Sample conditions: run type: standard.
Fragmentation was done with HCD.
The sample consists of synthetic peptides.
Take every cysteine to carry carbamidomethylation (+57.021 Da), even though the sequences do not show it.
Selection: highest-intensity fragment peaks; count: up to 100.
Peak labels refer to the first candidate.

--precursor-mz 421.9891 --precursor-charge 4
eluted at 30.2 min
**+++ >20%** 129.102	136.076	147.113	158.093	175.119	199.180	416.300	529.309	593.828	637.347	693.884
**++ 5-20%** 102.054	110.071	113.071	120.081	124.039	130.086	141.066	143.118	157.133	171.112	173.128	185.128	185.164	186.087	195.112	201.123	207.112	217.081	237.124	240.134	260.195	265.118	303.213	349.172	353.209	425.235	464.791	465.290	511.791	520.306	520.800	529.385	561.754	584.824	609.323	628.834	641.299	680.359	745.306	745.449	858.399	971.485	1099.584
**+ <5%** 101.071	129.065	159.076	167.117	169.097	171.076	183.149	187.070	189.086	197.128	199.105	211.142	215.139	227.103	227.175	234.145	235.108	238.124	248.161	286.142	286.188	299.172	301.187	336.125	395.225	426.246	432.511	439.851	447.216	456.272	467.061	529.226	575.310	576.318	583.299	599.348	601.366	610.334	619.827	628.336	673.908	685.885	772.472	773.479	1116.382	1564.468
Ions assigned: 102.054 -> immonium E, 157.133 -> int AL-CO, 158.093 -> a2, 173.128 -> int LS-CO, 175.119 -> y1, 185.128 -> int AL, 186.087 -> b2, 189.086 -> int SE-CO, 199.180 -> int LL-CO, 201.123 -> int LS, 217.081 -> int SE, 227.175 -> int LL, 286.188 -> y2-NH3, 299.172 -> b3, 303.213 -> y2, 353.209 -> y8³⁺, 395.225 -> b4-NH3, 416.300 -> y3, 425.235 -> y10³⁺, 456.272 -> y7-NH3²⁺, 464.791 -> y7²⁺, 465.290 -> y7²⁺ 13C, 520.306 -> y8-H2O²⁺, 520.800 -> y8-NH3²⁺, 529.309 -> y8²⁺, 529.385 -> y4, 584.824 -> y9-H2O²⁺, 593.828 -> y9²⁺, 628.336 -> b6, 628.834 -> y10-NH3²⁺, 637.347 -> y10²⁺, 693.884 -> y11²⁺, 772.472 -> y6
Interpretation: NALLSEERNELLKR
How sure: high, 99%
Mass error: +0.3 ppm; Residues whose order the peaks leave open: N1-A2, N9-E10